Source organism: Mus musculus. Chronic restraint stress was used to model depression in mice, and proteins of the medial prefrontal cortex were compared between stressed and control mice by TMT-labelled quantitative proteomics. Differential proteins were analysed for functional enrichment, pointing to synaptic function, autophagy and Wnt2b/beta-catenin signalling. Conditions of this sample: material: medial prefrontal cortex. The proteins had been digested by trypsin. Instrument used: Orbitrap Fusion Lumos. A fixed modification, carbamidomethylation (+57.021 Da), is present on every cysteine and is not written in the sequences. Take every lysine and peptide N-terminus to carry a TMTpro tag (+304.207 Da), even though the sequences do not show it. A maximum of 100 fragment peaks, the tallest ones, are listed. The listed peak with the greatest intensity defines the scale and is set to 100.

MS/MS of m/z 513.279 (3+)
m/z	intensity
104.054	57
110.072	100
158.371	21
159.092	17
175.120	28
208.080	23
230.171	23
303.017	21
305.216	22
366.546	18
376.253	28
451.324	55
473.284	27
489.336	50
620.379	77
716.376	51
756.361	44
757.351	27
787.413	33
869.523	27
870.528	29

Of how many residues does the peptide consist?
12 amino acid residues.

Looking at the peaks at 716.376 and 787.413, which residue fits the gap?
Between the peaks lies a gap of 71.037, matching alanine (A), for which the residue mass is 71.037.

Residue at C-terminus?
R, arginine.

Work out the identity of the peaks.
104.054 (imm M), 175.120 (y1), 305.216 (cleaved tag), 376.253 (b1), 473.284 (y4), 489.336 (b2), 620.379 (b3), 716.376 (y7), 787.413 (y8)

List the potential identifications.
ALMMAGADVQAR
ID confidence: 99%

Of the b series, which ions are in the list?
b1, b2 and b3.

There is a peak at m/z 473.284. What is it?
Peak m/z 473.284 -> y4: the last 4 residues (VQAR), charge 1+.

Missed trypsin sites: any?
No.